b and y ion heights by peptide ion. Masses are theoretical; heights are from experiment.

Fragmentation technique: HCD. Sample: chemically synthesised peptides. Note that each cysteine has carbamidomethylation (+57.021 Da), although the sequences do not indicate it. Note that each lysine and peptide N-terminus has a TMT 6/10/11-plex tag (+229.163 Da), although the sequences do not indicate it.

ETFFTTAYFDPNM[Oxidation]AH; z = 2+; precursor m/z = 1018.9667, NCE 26
156.077(0.460) = y1
227.114(0.160) = y2
359.213(0.090) = b1
374.149(0.070) = y3
460.260(0.060) = b2
488.192(0.030) = y4
585.245(1.000) = y5
607.329(0.090) = b3
700.272(0.080) = y6
754.397(0.080) = b4
847.340(0.040) = y7
855.445(0.060) = b5
956.493(0.070) = b6
1027.530(0.130) = b7
1081.441(0.020) = y9
1182.488(0.010) = y10
1190.593(0.090) = b8
1283.536(0.010) = y11
1337.661(0.070) = b9
1452.688(0.350) = b10
1663.784(0.010) = b12
1881.857(0.010) = b14

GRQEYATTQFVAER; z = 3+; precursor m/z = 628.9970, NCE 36
175.119(0.770) = y1
222.150(0.210) = b2(2+)
286.179(0.100) = b3(2+)
350.701(0.520) = b4(2+)
375.199(0.280) = y3
432.232(0.220) = b5(2+)
443.293(0.080) = b2
467.751(0.190) = b6(2+)
474.267(0.250) = y4
518.275(0.250) = b7(2+)
568.799(0.190) = b8(2+)
621.336(0.520) = y5
632.828(1.000) = b9(2+)
706.362(0.680) = b10(2+)
749.394(0.310) = y6
755.896(0.370) = b11(2+)
791.415(0.300) = b12(2+)
850.442(0.330) = y7
855.936(0.250) = b13(2+)
951.489(0.440) = y8
1022.527(0.220) = y9
1185.590(0.240) = y10

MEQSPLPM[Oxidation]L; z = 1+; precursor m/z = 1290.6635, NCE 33
279.137(0.020) = y2
361.211(0.120) = b1
376.190(0.550) = y3
489.274(0.030) = y4
490.253(0.300) = b2
586.327(0.080) = y5
618.312(0.460) = b3
705.344(0.850) = b4
802.397(0.150) = b5
915.481(1.000) = b6
1012.534(0.030) = b7

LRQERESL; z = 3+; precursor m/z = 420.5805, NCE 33
132.102(1.000) = y1
219.134(0.581) = y2
250.181(0.968) = b2(2+)
314.211(0.161) = b3(2+)
343.254(0.678) = b1
378.732(0.807) = b4(2+)
504.278(0.775) = y4
633.320(0.290) = y5
761.379(0.420) = y6

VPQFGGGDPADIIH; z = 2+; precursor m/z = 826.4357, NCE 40
156.077(1.000) = y1
269.161(0.200) = y2
329.239(0.550) = b1
382.245(0.020) = y3
426.291(0.030) = b2
497.272(0.010) = y4
554.350(0.170) = b3
665.362(0.040) = y6
701.418(0.070) = b4
758.440(0.030) = b5
815.461(0.020) = b6
872.483(0.020) = b7
987.510(0.220) = b8
1270.627(0.100) = b11

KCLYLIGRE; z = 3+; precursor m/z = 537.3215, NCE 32
148.060(0.080) = y1
294.218(0.160) = b1(2+)
361.183(0.080) = y3
374.233(0.250) = b2(2+)
430.775(0.440) = b3(2+)
474.267(0.130) = y4
512.307(0.700) = b4(2+)
568.849(1.000) = b5(2+)
587.351(0.210) = y5
625.391(0.410) = b6(2+)
653.901(0.240) = b7(2+)
750.414(0.310) = y6
863.499(0.090) = y7
1023.529(0.080) = y8

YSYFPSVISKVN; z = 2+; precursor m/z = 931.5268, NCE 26
393.234(0.180) = b1
480.266(0.130) = b2
589.387(0.040) = y3
643.329(0.280) = b3
676.419(0.130) = y4
790.397(0.650) = b4
815.966(0.430) = b10(2+)
865.500(1.000) = b11(2+)
887.450(0.030) = b5
974.482(0.040) = b6
975.604(0.030) = y7
1072.656(0.740) = y8
1186.635(0.130) = b8
1219.725(0.220) = y9
1273.667(0.040) = b9
1382.788(0.120) = y10
1469.820(0.200) = y11

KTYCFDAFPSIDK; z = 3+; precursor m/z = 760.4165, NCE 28
294.218(0.020) = b1(2+)
344.742(0.020) = b2(2+)
376.276(0.260) = y1
394.739(0.580) = y5(2+)
426.273(0.050) = b3(2+)
468.274(0.120) = y6(2+)
491.303(0.150) = y2
506.289(0.080) = b4(2+)
579.823(0.070) = b5(2+)
587.428(0.010) = b1
604.387(0.080) = y3
637.336(0.750) = b6(2+)
672.855(0.810) = b7(2+)
691.419(0.130) = y4
746.389(1.000) = b8(2+)
788.472(0.660) = y5
794.915(0.020) = b9(2+)
838.431(0.030) = b10(2+)
935.540(0.040) = y6
952.487(0.040) = b12(2+)
1006.577(0.050) = y7
1121.604(0.010) = y8
1273.665(0.010) = b6
1344.702(0.020) = b7
1491.771(0.020) = b8